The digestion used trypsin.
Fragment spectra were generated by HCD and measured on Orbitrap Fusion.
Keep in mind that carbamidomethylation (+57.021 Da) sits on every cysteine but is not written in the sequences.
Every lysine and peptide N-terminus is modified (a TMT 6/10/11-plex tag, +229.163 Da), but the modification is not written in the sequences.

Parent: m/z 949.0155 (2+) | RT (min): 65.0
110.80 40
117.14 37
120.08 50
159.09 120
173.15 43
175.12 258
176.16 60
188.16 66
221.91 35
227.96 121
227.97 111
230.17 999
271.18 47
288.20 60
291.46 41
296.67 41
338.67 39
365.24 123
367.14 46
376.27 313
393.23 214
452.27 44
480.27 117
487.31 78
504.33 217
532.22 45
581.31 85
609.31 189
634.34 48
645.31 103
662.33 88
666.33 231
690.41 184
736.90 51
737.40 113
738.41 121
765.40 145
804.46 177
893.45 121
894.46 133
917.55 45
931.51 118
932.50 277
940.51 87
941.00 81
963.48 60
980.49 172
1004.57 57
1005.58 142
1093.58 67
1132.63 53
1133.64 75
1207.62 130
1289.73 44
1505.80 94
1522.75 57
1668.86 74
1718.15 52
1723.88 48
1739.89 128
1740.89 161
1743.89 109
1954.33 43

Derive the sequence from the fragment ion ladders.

The precursor ion at m/z 949.0155 carries charge 2+, so its neutral mass is 1896.016 Da.

y fragments, read from the C-terminus, starting with one water and one proton (19.018):
y1 376.27: +357.25 = K(+229.16)
y2 504.33: +128.06 = Q
y3 690.41: +186.08 = W
y4 804.46: +114.05 = N
y5 917.55: +113.09 = L/I
y6 1004.57: +87.02 = S
y7 1132.63: +128.06 = Q
Interval from the last y ion to the full peptide (MH+): 764.39 = an unread stretch

The b-ion series, read from the N-terminus, with a start of 1.007 (one proton):
b1 393.23: +392.22 = Y with the terminal +229.16
b2 480.27: +87.04 = S
b3 609.31: +129.04 = E
b4 666.33: +57.02 = G
b5 765.40: +99.07 = V
b6 893.45: +128.05 = Q
b7 980.49: +87.04 = S
b8 1093.58: +113.09 = L/I
b9 1207.62: +114.04 = N
Spacing between the final b ion and MH+ minus water: 671.39 = an unread stretch

Peptide matched to the spectrum: YSEGVQSLNWQK, computed mass 1896.015 Da. The steps do not tell L from I, so the letters chosen there are not shown by the ladders.

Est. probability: 99%
Peaks accounted for: y1 376.27 | y2 504.33 | y3 690.41 | y4 804.46 | y5 917.55 | y6 1004.57 | y7 1132.63 | b1 393.23 | b2 480.27 | b3 609.31 | b4 666.33 | b5 765.40 | b6 893.45 | b7 980.49 | b8 1093.58 | b9 1207.62 | y2-NH3 487.31 | a1 365.24 | a2 452.27 | a3 581.31 | a5 737.40 | parent-NH3²⁺ 940.51 | imm(W) 159.09 | tag ion 230.17 | b6 13C 894.46